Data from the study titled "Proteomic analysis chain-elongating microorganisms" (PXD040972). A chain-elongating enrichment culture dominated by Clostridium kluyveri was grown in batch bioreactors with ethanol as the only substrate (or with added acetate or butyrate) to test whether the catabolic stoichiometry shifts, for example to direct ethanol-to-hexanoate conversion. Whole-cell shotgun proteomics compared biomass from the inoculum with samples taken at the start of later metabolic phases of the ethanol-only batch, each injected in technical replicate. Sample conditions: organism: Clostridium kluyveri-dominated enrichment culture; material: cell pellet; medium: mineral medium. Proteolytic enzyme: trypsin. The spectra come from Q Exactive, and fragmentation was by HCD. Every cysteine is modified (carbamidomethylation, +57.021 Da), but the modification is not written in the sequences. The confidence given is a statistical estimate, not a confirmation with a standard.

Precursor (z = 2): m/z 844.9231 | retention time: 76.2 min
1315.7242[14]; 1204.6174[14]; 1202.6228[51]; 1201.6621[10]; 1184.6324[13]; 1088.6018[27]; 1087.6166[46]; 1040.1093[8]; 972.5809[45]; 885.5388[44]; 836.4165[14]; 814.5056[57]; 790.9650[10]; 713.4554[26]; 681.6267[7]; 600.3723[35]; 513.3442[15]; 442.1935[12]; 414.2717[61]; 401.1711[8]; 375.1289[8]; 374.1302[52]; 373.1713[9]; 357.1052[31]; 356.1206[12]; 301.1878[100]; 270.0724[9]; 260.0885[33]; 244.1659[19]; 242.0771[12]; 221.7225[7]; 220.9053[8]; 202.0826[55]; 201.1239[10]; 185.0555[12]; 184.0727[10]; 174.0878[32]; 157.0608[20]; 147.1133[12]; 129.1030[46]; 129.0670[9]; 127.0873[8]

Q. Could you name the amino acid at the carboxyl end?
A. Residue: lysine (K).

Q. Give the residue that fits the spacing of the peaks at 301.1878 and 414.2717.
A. Between the peaks lies a gap of 113.0839, matching leucine or isoleucine (L/I), for which the residue mass is 113.0841.

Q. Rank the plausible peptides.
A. NSGDLDN(deam)SATLSVIGPK, 99%

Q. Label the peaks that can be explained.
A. 301.19 y3 | 414.27 y4 | 814.51 y8 | 202.08 b2 | 374.13 b4 | 1202.62 y12 | 1087.62 y11 | 129.10 y1-H2O | 972.58 y10 | 885.54 y9 | 600.37 y6 | 260.09 SGD internal | 174.09 a2 | 357.11 b4-NH3 | 713.46 y7 | 244.17 y2 | 513.34 y5 | 836.42 p-NH3^2 | 1315.72 y13 | 1184.63 y12-H2O | 147.11 y1 | 185.06 b2-NH3 | 242.08 b3-NH3 | 356.12 b4-H2O | 184.07 b2-H2O | 201.12 LS internal | 373.17 SGDL internal

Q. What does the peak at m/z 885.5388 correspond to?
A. Ion: y9. m/z: 885.5388. Corresponds to the last 9 residues (ATLSVIGPK), charge 1+.

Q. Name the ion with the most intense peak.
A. The ion y3 gives the peak at m/z 301.1878; it corresponds to the last 3 residues (GPK), charge 1+.

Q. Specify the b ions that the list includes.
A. b2 and b4.

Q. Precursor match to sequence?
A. Theoretical m/z = 844.9205, thus error = +3.1 ppm.